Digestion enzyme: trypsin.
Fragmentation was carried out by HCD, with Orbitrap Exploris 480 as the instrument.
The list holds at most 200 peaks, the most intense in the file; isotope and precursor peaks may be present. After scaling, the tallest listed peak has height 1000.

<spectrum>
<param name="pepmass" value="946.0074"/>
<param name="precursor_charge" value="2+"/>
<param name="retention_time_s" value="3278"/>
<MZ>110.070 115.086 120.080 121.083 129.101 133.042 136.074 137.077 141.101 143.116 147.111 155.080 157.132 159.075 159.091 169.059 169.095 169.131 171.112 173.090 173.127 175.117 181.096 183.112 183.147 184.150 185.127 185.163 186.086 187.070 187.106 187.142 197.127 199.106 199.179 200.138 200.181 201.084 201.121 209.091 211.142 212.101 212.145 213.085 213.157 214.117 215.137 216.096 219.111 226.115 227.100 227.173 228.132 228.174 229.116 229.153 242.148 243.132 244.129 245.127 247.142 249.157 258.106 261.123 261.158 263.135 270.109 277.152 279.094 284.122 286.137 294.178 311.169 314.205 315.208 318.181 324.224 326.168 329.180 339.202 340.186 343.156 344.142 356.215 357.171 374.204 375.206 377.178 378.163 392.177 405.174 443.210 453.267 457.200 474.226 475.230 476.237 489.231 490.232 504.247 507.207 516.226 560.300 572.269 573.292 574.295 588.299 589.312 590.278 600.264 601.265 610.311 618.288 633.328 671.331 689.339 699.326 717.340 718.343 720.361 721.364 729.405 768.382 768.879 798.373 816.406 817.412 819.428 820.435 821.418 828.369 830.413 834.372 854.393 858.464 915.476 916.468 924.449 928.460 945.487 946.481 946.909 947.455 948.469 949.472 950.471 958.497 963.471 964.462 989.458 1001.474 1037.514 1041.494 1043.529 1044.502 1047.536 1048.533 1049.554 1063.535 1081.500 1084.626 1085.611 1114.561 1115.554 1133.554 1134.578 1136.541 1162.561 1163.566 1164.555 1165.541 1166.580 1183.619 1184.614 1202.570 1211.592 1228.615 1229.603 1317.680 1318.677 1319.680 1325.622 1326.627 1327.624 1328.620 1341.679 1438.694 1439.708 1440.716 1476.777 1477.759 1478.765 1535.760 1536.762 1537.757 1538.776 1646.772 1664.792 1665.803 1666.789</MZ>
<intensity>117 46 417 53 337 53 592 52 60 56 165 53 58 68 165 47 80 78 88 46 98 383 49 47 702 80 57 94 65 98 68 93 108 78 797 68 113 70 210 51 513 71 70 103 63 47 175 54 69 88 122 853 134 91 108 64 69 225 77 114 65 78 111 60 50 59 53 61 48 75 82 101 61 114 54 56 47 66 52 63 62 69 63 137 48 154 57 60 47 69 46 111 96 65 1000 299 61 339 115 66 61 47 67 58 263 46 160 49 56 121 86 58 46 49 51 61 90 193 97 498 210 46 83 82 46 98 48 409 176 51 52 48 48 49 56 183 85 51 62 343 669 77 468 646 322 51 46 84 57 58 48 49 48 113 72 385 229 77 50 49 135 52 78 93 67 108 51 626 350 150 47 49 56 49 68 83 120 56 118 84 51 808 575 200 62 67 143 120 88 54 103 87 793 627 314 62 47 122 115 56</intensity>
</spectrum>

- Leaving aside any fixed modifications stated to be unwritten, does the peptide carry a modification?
  The answer is no.

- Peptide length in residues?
  It contains 16 residues.

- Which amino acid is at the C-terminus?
  R (arginine).

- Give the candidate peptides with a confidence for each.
  ILEPIYDVEVFVPSDR - probable

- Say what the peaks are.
    120.080 imm F
  121.083 imm F iso1
  136.074 imm Y
  137.077 imm Y iso1
  169.131 int(VP-CO)
  175.117 y1+
  183.147 int(PI-CO)
  184.150 int(PI-CO) iso1
  197.127 int(VP)
  199.106 int(EP-CO)
  199.179 a2+
  200.181 a2+ iso1
  201.121 int(VE-CO)
  209.091 int(EP-H2O)
  211.142 int(PI)
  212.145 int(PI) iso1
  215.137 int(LE-CO)
  227.100 int(EP)
  227.173 b2+
  228.174 b2+ iso1
  229.116 int(VE)
  243.132 int(LE)
  247.142 int(VF)
  249.157 int(IY-CO)
  277.152 int(IY)
  279.094 int(YD)
  340.186 int(LEP)
  344.142 int(DVE)
  356.215 b3+
  374.204 int(PIY)
  375.206 int(PIY) iso1
  377.178 y3+
  378.163 int(YDV)
  392.177 int(IYD)
  443.210 int(DVEV)
  453.267 b4+
  457.200 y4-NH3+
  474.226 y4+
  475.230 y4+ iso1
  476.237 y4+ iso2
  489.231 int(PIYD)
  490.232 int(PIYD) iso1
  507.207 int(YDVE)
  573.292 y5+
  574.295 y5+ iso1
  588.299 int(PIYDV)
  717.340 int(PIYDVE)
  718.343 int(PIYDVE) iso1
  720.361 y6+
  721.364 y6+ iso1
  729.405 b6+
  768.382 y13++
  768.879 y13++ iso1
  819.428 y7+
  820.435 y7+ iso1
  948.469 y8+
  949.472 y8+ iso1
  950.471 y8+ iso2
  1047.536 y9+
  1048.533 y9+ iso1
  1162.561 y10+
  1163.566 y10+ iso1
  1325.622 y11+
  1326.627 y11+ iso1
  1327.624 y11+ iso2
  1328.620 y11+ iso3
  1438.694 y12+
  1439.708 y12+ iso1
  1440.716 y12+ iso2
  1535.760 y13+
  1536.762 y13+ iso1
  1537.757 y13+ iso2
  1664.792 y14+
  1665.803 y14+ iso1

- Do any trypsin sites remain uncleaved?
  None were missed.